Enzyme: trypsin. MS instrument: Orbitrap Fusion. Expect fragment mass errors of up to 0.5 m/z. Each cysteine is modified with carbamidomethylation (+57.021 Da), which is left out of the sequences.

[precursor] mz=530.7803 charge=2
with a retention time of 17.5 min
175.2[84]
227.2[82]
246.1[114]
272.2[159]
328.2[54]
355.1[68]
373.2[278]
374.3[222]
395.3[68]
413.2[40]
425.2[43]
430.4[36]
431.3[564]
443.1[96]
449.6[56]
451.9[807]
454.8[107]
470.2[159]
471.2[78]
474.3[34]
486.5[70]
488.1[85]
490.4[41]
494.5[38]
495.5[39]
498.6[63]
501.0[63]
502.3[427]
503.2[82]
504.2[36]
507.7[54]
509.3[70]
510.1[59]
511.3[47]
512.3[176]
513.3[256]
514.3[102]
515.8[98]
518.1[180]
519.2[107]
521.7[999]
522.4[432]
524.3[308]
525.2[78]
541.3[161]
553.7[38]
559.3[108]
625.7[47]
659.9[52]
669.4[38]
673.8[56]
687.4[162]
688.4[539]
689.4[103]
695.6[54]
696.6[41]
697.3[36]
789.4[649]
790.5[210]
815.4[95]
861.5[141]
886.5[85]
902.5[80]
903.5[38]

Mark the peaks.
175.2  y1
246.1  y2
374.3  y3
502.3  y4
688.4  y5
789.4  y6
395.3  y6(2+)
902.5  y7
451.9  y7(2+)
272.2  b3
373.2  b4
559.3  b5
687.4  b6
815.4  b7
886.5  b8
355.1  b4-H2O
541.3  b5-H2O
669.4  b6-H2O
521.7  precursor-H2O(2+)
503.2  y4 M+1
689.4  y5 M+1
790.5  y6 M+1
903.5  y7 M+1

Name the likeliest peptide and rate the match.
SALTWQQAR, 99%

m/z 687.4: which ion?
For m/z 687.4, the assignment is b6: the first 6 residues (SALTWQ), charge 1+.